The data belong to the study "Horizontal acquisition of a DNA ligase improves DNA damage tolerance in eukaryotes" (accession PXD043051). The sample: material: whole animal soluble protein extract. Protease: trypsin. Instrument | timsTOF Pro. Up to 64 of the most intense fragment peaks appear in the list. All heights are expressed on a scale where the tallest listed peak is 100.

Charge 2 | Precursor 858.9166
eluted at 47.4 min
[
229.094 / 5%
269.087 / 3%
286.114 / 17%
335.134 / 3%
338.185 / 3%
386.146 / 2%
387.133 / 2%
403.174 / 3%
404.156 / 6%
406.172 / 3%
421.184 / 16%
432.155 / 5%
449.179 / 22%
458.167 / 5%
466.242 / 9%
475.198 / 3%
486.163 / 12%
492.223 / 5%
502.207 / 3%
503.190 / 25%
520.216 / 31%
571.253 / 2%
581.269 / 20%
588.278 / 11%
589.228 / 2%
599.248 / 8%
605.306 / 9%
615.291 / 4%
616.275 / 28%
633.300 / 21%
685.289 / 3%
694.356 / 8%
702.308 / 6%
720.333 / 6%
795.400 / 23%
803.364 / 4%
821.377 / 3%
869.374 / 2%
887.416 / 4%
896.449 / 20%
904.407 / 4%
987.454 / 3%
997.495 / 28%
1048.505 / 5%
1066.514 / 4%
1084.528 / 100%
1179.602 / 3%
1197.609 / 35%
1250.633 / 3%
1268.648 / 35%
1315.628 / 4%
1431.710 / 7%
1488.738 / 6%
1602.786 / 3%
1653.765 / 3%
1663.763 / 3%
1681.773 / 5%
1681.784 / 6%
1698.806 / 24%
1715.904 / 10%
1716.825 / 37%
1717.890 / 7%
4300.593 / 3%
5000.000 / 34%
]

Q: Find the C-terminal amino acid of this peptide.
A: R, that is, arginine.

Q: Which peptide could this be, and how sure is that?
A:
- NNGYAISTTTIDQYR [99%]

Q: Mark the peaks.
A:
ion	m/z
b2	229.094
b3-NH3	269.087
b3	286.114
int(NGY)	335.134
y2	338.185
int(NGYA)	406.172
a4	421.184
b4-NH3	432.155
b4	449.179
y3	466.242
a5	492.223
b5-H2O	502.207
b5-NH3	503.190
b5	520.216
y4	581.269
a6	605.306
b6-H2O	615.291
b6-NH3	616.275
b6	633.300
y5	694.356
b7	720.333
y6	795.400
b8-H2O	803.364
b8	821.377
y7	896.449
y8	997.495
y9-H2O	1066.514
y9	1084.528
y10-H2O	1179.602
y10	1197.609
y11-H2O	1250.633
y11	1268.648
y12	1431.710
y13	1488.738
y14	1602.786
precursor	1716.825

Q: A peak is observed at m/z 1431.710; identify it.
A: The peak at m/z 1431.710 is assigned to y12, which represents the last 12 residues (YAISTTTIDQYR), charge 1+.

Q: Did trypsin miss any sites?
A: It has none.

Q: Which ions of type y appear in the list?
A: y2, y3, y4, y5, y6, y7, y8, y9, y10, y11, y12, y13 and y14.

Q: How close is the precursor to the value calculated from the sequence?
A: The theoretical m/z is 858.9130, which gives an error of +4.2 ppm.